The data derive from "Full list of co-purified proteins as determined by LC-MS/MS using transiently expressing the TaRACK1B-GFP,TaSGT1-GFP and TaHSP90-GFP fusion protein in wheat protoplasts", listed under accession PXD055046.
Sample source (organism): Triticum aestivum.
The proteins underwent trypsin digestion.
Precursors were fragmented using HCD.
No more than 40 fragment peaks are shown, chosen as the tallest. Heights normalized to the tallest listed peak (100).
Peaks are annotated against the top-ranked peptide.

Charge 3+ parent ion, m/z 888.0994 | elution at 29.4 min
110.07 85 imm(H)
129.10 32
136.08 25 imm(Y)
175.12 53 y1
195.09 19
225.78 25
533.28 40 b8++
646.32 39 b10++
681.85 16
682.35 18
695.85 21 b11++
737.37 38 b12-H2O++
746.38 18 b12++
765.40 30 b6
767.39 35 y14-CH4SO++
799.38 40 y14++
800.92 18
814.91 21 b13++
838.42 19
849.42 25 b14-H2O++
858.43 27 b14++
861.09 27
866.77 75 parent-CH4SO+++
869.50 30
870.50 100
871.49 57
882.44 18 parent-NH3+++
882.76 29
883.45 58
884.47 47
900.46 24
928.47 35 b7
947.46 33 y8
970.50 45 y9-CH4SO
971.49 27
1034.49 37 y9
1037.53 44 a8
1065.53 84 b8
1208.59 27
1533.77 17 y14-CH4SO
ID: RFYGLQYHPEVTHSPQGM[Oxidation]ETLR
Confidence: probable, 90%
Other possibilities: none in contention
Modifications: oxidation on M18
Formula: C118H176N34O35S
Precursor mass error: +0.2 ppm
Backbone bonds with an ion: 9 of 21
Residues whose order the peaks leave open: R1-Q6, P9-E10, P15-L21